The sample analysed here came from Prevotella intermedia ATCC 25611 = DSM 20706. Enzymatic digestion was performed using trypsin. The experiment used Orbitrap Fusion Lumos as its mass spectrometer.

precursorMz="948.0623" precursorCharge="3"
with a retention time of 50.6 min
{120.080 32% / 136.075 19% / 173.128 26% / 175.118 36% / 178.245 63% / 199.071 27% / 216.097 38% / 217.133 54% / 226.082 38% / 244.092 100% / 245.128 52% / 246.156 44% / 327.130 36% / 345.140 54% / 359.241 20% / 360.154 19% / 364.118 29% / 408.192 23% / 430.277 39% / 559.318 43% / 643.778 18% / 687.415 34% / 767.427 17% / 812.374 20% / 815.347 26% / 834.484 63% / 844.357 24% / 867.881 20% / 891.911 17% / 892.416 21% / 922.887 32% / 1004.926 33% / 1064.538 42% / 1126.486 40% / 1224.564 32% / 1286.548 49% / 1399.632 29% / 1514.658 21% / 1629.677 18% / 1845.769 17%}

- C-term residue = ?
  It is arginine (R).

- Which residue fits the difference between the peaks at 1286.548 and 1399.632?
  The residue mass of leucine or isoleucine (L/I) is 113.084, which matches the gap of 113.084.

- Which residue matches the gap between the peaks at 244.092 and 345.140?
  Gap of 101.048 observed, consistent with residue mass 101.048 for threonine (T).

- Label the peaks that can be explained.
  175.12  y1
246.16  y2
359.24  y3
430.28  y4
559.32  y5
687.42  y6
834.48  y7
1064.54  y9
1286.55  y10
643.78  y10++
1399.63  y11
1514.66  y12
1629.68  y13
815.35  y13++
922.89  y16++
1126.49  y19++
244.09  b2
345.14  b3
226.08  b2-H2O
327.13  b3-H2O
216.10  a2
217.13  int PF-CO
245.13  int PF
360.15  int DPF
408.19  int PFY
120.08  imm. F
136.08  imm. Y

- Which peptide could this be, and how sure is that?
  NETMDPFYGTGDDIC[Cysteinyl]DDFKEALAR - 0.90

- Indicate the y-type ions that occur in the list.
  y1, y2, y3, y4, y5, y6, y7, y9, y10, y11, y12, y13, y16 and y19.